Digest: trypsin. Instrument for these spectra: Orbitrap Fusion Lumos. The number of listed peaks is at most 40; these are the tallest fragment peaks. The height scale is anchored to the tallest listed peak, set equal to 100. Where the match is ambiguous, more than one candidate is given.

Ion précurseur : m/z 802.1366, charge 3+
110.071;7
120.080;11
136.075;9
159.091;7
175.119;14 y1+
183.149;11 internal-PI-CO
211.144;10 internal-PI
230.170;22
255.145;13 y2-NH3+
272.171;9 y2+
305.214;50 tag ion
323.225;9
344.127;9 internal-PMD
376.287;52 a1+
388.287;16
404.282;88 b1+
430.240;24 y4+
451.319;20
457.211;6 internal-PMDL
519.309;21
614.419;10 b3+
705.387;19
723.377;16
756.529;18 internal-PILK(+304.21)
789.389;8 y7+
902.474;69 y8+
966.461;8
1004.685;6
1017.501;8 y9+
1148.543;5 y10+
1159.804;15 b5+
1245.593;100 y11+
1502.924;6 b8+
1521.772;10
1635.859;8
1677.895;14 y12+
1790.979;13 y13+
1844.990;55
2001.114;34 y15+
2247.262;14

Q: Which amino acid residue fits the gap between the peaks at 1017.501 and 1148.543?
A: Measured gap 131.042 versus residue mass 131.040: a match to methionine (M).

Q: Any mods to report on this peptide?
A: Yes, a TMTpro tag on the N-terminus and a TMTpro tag on K5.

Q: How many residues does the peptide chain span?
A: 16 amino acid residues.

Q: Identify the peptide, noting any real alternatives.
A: (+304.21)-VPILK(+304.21)PMDLMVEASPR - confident, 99%